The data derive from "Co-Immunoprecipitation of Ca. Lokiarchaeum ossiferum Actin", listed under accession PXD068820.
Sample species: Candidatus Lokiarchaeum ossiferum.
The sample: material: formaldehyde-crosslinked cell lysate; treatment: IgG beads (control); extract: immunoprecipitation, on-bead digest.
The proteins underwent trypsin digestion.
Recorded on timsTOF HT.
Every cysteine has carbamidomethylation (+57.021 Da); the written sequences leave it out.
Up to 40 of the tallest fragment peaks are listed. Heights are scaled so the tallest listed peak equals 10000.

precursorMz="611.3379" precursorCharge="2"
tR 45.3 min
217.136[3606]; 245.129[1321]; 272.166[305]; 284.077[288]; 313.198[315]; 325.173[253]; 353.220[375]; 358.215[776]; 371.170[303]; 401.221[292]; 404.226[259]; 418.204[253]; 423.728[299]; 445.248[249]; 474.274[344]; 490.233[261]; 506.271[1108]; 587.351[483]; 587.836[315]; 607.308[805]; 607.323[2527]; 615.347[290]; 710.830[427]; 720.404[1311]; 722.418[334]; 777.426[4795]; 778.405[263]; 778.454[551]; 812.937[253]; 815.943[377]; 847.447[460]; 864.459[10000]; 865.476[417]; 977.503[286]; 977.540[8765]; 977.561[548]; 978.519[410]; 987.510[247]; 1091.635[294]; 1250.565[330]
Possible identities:
#1 MIISGLTAYPR | 99%
Mods: none | Elemental formula: C55H92N14O15S | Calculated mass: 1220.6587 Da | Precursor mass error: +2.1 ppm | Matched intensity: 78% | Cleavages seen: 6 of 10 | Organism: Candidatus Lokiarchaeum | Precursor neutral mass: 1220.661 Da | Order taken from the database: M1-I2, A8-R11
Fragment assignments: a2 217.136; b2 245.129; b3 358.215; y3-NH3 418.204; y8-H2O++ 423.728; b4 445.248; y4 506.271; y5 607.323; b6 615.347; y6 720.404; y7 777.426; y8 864.459; y9 977.540